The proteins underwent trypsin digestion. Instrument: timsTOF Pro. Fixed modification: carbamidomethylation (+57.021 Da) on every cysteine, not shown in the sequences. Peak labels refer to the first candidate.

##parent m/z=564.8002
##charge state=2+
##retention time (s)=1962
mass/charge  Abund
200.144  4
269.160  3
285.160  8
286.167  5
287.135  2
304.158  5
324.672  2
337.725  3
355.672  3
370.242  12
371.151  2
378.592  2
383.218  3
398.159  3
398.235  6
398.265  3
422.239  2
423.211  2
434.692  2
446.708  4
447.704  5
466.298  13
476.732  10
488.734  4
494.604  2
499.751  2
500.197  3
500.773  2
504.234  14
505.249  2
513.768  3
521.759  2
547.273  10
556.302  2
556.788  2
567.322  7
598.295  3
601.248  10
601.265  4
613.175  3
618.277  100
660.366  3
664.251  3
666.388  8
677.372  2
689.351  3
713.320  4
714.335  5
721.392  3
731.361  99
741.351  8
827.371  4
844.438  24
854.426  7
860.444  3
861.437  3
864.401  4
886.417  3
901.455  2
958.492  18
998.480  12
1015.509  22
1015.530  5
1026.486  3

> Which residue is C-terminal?
Residue: arginine (R).

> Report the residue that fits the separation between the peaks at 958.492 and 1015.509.
gap=57.017; residue=glycine (G); residue mass=57.021

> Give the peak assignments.
287.14 [y2-NH3], 304.16 [y2], 370.24 [a4], 398.24 [b4], 499.75 [y9-NH3^2], 504.23 [y4], 601.25 [y5-NH3], 618.28 [y5], 714.34 [y6-NH3], 731.36 [y6], 844.44 [y7], 958.49 [y8], 998.48 [y9-NH3], 1015.51 [y9]

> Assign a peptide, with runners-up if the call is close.
LGNLINAEER
Posterior probability: 0.99
Also possible: n/a

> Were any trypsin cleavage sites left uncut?
Missed sites: 0.